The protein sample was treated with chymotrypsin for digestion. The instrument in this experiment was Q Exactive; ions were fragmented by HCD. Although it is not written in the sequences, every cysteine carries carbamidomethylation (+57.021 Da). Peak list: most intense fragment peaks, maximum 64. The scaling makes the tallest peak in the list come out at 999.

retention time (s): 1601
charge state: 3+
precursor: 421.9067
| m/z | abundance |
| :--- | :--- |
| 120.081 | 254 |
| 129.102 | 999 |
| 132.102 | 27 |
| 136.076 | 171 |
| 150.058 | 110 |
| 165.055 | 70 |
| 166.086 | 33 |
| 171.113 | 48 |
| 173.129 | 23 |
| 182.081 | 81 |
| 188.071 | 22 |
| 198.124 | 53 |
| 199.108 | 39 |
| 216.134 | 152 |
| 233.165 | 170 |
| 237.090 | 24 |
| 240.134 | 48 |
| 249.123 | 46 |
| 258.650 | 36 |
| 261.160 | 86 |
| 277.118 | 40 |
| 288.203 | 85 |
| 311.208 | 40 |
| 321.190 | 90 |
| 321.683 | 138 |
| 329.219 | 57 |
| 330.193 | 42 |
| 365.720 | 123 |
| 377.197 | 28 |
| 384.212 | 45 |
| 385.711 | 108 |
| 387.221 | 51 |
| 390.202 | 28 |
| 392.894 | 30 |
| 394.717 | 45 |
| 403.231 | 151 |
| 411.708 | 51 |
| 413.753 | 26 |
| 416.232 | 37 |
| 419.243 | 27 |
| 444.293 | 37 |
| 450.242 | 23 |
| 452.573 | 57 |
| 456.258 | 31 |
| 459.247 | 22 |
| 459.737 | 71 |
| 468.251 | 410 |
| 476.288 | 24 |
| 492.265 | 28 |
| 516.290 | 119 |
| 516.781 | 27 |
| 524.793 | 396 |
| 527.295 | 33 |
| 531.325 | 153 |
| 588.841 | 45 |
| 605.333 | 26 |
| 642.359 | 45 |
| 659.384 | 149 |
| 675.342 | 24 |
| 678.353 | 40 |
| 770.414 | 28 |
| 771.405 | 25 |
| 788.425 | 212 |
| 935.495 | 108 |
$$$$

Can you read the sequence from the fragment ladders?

Precursor: m/z 421.9067; charge: 3+; neutral mass: 1262.698 Da.

Reading the y ions from the C-terminus, with water plus a proton (19.018) as the start:
y1 132.102: +113.084 = L/I
y2 288.203: +156.101 = R
y3 403.231: +115.028 = D
y4 531.325: +128.094 = K
y5 659.384: +128.059 = Q
y6 788.425: +129.041 = E
y7 935.495: +147.070 = F
Beyond the last y ion, up to the whole peptide (MH+): 328.21 = an open gap

Stepping through the b ions from the N-terminus, beginning from a proton (1.007):
b2 216.134: +215.127 = a gap that could be K + S
b3 329.219: +113.085 = L/I
b4 476.288: +147.069 = F
b5 605.333: +129.045 = E

What the steps support is <gap 215.127>LFEQKDRL; they leave the rest open. L stands for leucine or isoleucine, which have the same mass.

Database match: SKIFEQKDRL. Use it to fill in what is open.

215.127: SK, 215.127 by calculation
Calculated mass 1262.698 Da; observed 1262.698 Da.

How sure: 99%
Peaks accounted for:
mz,ion
468.251,y7++
524.793,y8++
120.081,imm(F)
788.425,y6
233.165,int. IF-CO
531.325,y4
216.134,b2
403.231,y3
659.384,y5
321.683,y5-NH3++
935.495,y7
385.711,y6-H2O++
321.190,y5-H2O++
261.160,int. IF
288.203,y2
459.737,y7-NH3++
329.219,b3
198.124,b2-H2O
249.123,int. FE-CO
394.717,y6++
588.841,y9++
642.359,y5-NH3
330.193,y5++
311.208,b3-H2O
277.118,int. FE
199.108,b2-NH3
416.232,p-NH3+++
392.894,y9+++
770.414,y6-H2O
390.202,int. IFE
132.102,y1
605.333,b5
771.405,y6-NH3
476.288,b4
459.247,y7-H2O++